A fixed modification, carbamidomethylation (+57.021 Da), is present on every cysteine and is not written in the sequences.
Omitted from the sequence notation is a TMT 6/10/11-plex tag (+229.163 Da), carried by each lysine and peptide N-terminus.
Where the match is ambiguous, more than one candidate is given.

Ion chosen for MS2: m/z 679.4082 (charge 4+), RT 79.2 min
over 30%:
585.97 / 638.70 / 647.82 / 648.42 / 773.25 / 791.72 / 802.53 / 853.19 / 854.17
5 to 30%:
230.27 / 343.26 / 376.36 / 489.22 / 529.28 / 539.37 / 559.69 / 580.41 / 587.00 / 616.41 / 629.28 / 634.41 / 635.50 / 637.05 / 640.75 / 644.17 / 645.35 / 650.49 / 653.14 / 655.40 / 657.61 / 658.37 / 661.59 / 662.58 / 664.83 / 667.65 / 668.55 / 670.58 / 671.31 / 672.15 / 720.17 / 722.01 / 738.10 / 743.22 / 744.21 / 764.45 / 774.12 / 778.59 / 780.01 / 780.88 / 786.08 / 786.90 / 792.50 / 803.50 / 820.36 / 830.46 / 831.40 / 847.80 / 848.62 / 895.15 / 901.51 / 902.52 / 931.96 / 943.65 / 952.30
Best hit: LPKEEDSANLKPSELK (confidence 0.99)
Mods: only the fixed ones; Error: -0.0 ppm; Share of listed intensity explained: 33%; Bond coverage: 10 of 15; Protein match: CD2-associated protein (CD2AP, Q9Y5K6); Protein's organism: Homo sapiens; Order not shown by the fragments: P2-E4, S7-A8, P12-E14
Fragment matches: b1 = 343.26; y1 = 376.36; y2 = 489.22; y6(2+) = 580.41; b6(2+) = 585.97; y7(2+) = 637.05; b11(3+) = 638.70; b8(2+) = 664.83; b9(2+) = 722.01; y10(2+) = 773.25; b10(2+) = 778.59; y15(3+) = 791.72; y5 = 802.53; y5 isotope = 803.50; y11(2+) = 830.46; y12(2+) = 895.15

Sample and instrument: Sample species: Homo sapiens. Sample details: material: GFP-trap pulldown from cultured cells; treatment: GFP-trap pull-down; method: TMT 10plex, high-pH fractionated, SPS-MS3, Proteome Discoverer result file. Cleavage enzyme: trypsin. Ions fragmented via CID. MS2 resolution: low (0.5 m/z tolerance).